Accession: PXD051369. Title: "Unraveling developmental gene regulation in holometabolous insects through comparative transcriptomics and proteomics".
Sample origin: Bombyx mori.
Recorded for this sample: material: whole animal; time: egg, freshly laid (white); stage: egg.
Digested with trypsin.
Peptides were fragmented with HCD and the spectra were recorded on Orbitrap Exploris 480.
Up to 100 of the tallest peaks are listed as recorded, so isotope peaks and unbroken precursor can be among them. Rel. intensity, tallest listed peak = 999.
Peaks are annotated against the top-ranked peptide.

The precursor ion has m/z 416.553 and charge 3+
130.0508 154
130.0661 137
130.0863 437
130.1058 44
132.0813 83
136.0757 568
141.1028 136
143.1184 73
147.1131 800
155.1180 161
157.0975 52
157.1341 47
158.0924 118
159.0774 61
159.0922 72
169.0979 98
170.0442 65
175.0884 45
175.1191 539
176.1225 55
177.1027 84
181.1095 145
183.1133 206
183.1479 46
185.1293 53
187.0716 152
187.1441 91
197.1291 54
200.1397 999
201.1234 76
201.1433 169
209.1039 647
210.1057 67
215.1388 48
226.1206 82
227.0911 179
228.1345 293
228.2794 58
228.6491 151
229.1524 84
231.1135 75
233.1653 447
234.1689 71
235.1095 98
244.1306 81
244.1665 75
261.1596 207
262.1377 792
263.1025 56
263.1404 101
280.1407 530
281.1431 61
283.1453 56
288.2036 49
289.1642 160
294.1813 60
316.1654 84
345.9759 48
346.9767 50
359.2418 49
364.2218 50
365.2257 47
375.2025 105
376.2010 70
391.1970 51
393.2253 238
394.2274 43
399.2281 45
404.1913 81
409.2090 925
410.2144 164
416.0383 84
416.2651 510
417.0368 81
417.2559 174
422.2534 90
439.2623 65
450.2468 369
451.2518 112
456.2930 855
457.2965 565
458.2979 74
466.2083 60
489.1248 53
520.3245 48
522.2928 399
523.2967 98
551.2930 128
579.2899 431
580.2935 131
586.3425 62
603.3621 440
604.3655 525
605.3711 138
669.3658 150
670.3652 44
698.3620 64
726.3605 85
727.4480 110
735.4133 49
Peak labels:
409.21 → y3
147.11 → y1
262.14 → y2
209.10 → b2
280.14 → b3
130.09 → y1-NH3
579.29 → b6
522.29 → y4
450.25 → b5
393.23 → b4
410.21 → y3 M+1
669.37 → y5
181.11 → a2
580.29 → b6 M+1
551.29 → a6
451.25 → b5 M+1
263.14 → y2 M+1
523.30 → y4 M+1
422.25 → a5
726.36 → b7
244.13 → y2-H2O
210.11 → b2 M+1
698.36 → a7
281.14 → b3 M+1
391.20 → y3-H2O
670.37 → y5 M+1
394.23 → b4 M+1
Candidate: HAALGEFIFDK
Assignment confidence: 0.99
Theoretical neutral mass: 1246.6346 Da
Share of listed intensity explained: 39%
Bond coverage: 9 of 10
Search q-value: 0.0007
Measured neutral mass: 1246.637 Da
Order not fixed by the main ion series: H1-A2
Probable co-eluting peptide: NLFPALR/2 at m/z 415.75, with y1 175.12, b2 228.13, y2 288.20, y3 359.24, b3 375.20, y4 456.29, y5 603.36